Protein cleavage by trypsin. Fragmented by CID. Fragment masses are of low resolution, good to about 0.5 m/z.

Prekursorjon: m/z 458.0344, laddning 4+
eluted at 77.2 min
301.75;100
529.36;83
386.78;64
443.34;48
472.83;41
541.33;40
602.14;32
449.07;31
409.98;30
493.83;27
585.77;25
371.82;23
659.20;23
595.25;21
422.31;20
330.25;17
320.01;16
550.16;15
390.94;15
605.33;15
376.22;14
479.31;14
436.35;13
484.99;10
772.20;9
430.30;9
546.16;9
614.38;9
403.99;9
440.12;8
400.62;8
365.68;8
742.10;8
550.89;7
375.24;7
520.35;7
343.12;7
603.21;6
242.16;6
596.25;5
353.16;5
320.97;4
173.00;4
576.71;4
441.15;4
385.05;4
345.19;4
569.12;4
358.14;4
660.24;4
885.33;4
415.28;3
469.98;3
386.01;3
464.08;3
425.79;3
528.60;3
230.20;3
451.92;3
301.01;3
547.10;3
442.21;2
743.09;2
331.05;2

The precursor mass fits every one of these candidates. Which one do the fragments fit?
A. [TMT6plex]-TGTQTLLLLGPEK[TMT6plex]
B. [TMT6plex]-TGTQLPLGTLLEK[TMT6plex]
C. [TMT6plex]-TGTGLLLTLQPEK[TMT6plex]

Chosen: C ([TMT6plex]-TGTGLLLTLQPEK[TMT6plex]). Matched b and y ions stand at 10 for A, 3 for B and 13 for C.

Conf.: very strong, 99%
Peak labels: 301.75 is y3^2; 330.25 is b5^2; 358.14 is y1-18; 376.22 is y1; 386.78 is b6^2; 422.31 is y5^2; 443.34 is b7^2; 472.83 is y6^2; 493.83 is b8^2; 529.36 is y7^2; 541.33 is b9-18^2; 546.16 is b4; 547.10 is b4+i; 550.16 is b9^2; 585.77 is y8^2; 602.14 is y3; 603.21 is y3+i; 605.33 is b10-18^2; 614.38 is b10^2; 659.20 is b5; 660.24 is b5+i; 772.20 is b6; 885.33 is b7